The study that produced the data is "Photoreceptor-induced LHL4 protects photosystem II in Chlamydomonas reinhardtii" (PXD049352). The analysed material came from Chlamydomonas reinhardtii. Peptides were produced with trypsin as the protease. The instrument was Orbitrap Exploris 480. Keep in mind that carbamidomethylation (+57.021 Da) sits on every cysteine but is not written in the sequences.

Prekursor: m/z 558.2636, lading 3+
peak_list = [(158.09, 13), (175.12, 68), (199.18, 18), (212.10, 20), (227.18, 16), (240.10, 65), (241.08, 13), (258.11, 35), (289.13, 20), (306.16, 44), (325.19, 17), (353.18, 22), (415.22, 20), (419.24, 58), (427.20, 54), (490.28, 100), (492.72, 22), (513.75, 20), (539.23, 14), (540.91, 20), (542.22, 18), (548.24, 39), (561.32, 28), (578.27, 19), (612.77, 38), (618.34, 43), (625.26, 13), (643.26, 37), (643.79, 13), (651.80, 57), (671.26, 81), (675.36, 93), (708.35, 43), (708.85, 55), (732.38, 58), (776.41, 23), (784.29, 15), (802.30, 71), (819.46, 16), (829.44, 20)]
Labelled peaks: 175.12 y1 +R | 306.16 y2 +M | 419.24 y3 +I | 490.28 y4 +A | 561.32 y5 +A | 618.34 y6 +G | 675.36 y7 +G | 776.41 y8 +T | 578.27 y11²⁺ +E[Cation:Na]MP | 651.80 y12²⁺ +F | 708.35 y13²⁺ +I | 258.11 b2 +EQ | 158.09 y1-NH3 | 289.13 y2-NH3 | 240.10 b2-H2O | 241.08 b2-NH3 | 353.18 b3-H2O | 708.85 y13²⁺ M+1
Peptide: EQIFEMPTGGAAIMR and a sodium ion in place of a proton (+21.982 Da), position not fixed by the fragments (fairly confident, 90%)
Protein match: Photosystem I reaction center subunit II, chloroplastic (psaD, Q39615)
Species: Chlamydomonas reinhardtii